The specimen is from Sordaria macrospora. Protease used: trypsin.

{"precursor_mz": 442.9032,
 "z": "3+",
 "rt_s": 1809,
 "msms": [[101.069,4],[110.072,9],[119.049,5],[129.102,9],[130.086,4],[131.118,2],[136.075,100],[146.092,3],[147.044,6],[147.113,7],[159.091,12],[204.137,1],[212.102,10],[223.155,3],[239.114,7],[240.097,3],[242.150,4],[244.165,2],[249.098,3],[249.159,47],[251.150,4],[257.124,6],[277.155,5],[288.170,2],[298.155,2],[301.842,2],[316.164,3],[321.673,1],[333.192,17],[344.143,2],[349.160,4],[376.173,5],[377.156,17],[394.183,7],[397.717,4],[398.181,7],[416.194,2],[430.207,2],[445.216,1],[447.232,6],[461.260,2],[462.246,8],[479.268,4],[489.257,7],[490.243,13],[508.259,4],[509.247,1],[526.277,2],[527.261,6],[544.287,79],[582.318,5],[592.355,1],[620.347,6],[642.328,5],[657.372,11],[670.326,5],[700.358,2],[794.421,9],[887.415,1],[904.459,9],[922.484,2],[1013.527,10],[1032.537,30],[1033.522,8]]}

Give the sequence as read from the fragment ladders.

For the precursor at m/z 442.9032 in charge state 3+, the neutral mass is 1325.688 Da.

y series | from C-terminus | start H2O + H+ (19.018):
y1 147.113: +128.095 = K
y2 333.192: +186.079 = W
y3 447.232: +114.040 = N
y4 544.287: +97.055 = P
y5 657.372: +113.085 = L/I
y6 794.421: +137.049 = H
y7 922.484: +128.063 = Q
Going from the last y ion to the whole peptide (MH+): 404.21 = a gap, left open

For the b series, read from the N-terminus and start from a proton (1.007):
b2 277.155: +276.148 = a gap that may be L/I + Y (this step gives no order)
b? 670.326: +393.171 = a gap, left open

Given the precursor mass, the b ion at 277.155 and the y ion at 922.484 break bonds that are 128.06 apart: Q

So far the sequence reads <276.148>QQHLPNWK, with masses in place of the unread parts. Mass does not tell L from I, so L stands for either.

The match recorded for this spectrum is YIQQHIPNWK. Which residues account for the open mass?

276.148 Da is YI, whose residues add up to 276.147.
Total: 1325.688 Da calculated, 1325.688 Da from the precursor.

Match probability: 99%
Ion assignments: 101.069 is immonium Q | 110.072 is immonium H | 129.102 is y1-H2O | 130.086 is y1-NH3 | 136.075 is immonium Y | 147.113 is y1 | 159.091 is immonium W | 212.102 is int(PN) | 223.155 is int(HI-CO) | 242.150 is int(IQ) | 249.159 is a2 | 251.150 is int(HI) | 257.124 is int(QQ) | 277.155 is b2 | 316.164 is y2-NH3 | 333.192 is y2 | 394.183 is int(QQH) | 397.717 is y6++ | 398.181 is int(PNW) | 430.207 is y3-NH3 | 447.232 is y3 | 462.246 is int(HIPN) | 526.277 is y4-H2O | 527.261 is y4-NH3 | 544.287 is y4 | 582.318 is y9++ | 657.372 is y5 | 670.326 is b5 | 794.421 is y6 | 922.484 is y7 | 1033.522 is y8-NH3